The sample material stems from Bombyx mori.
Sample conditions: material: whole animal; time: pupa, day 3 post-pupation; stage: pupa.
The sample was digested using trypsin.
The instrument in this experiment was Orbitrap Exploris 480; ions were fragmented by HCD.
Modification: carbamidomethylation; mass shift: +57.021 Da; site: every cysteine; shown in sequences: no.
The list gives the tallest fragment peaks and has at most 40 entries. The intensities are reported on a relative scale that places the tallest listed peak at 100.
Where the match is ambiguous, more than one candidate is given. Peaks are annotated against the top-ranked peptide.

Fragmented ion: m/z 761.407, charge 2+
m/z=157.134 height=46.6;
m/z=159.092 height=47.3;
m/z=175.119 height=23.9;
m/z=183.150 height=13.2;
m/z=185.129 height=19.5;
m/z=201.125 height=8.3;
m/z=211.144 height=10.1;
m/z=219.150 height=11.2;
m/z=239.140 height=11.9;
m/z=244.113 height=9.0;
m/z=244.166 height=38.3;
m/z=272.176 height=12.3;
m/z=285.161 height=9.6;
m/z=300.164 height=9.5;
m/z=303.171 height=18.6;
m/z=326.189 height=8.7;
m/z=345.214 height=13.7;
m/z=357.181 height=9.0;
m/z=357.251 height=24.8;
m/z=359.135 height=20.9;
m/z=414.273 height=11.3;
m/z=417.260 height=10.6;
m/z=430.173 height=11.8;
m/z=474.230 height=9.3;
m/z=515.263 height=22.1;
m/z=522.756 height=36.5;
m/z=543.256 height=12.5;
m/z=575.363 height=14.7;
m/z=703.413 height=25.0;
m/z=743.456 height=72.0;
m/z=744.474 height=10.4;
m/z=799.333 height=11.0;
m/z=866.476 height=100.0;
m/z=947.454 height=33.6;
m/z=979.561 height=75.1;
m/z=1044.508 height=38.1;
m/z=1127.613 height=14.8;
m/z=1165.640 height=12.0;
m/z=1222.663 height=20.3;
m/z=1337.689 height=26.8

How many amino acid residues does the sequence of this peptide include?
It contains 13 residues.

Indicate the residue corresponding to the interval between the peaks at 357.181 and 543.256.
Spacing 186.075 -> tryptophan (W), residue mass 186.079.

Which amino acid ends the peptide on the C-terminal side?
R, that is, arginine.

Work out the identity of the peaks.
157.134 = a2; 159.092 = immonium W; 175.119 = y1; 185.129 = b2; 357.181 = b4; 359.135 = int. DGW; 515.263 = a5; 543.256 = b5; 703.413 = y6; 866.476 = y7; 979.561 = y8; 1165.640 = y9; 1222.663 = y10; 1337.689 = y11

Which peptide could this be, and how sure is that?
ALDGWIYQTSVLR, probability 0.99

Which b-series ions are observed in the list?
b2, b4 and b5.

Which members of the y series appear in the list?
y1, y6, y7, y8, y9, y10 and y11.